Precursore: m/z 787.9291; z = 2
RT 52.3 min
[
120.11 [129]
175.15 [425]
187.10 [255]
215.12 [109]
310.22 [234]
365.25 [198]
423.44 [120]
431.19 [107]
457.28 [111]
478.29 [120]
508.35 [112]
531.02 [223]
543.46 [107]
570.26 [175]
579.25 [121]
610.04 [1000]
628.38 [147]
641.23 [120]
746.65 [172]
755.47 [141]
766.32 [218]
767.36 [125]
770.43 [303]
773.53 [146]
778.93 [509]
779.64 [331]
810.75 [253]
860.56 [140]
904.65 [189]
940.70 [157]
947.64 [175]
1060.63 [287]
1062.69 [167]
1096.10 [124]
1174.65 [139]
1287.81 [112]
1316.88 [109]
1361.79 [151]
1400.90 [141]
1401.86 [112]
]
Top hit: AAVDRDSSLTSALLR - very strong, 99%
Modified residues: none
Elemental formula: C65H115N21O24
Theoretical neutral mass: 1573.8424 Da
Precursor mass error: +0.8 ppm
Share of listed intensity explained: 42%
Source protein: Uncharacterized protein (TGME49_230340, S8GB40)
Location: 346-360
Protein's organism: Toxoplasma gondii
Precursor neutral mass: 1573.844 Da
Order not fixed by the main ion series: A1-D4, L9-A12
Peak annotations:
175.15 y1
610.04 y11++
628.38 b6
755.47 y7-H2O
773.53 y7
778.93 precursor-H2O++
860.56 y8
947.64 y9
1062.69 y10
1174.65 b12
1287.81 b13
1400.90 b14
1401.86 b14 13C

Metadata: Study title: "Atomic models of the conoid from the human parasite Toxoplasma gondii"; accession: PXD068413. Material from Toxoplasma gondii was analysed. Enzyme used for proteolysis: trypsin. The experiment used Orbitrap Eclipse as its mass spectrometer. Expect fragment mass errors of up to 0.5 m/z.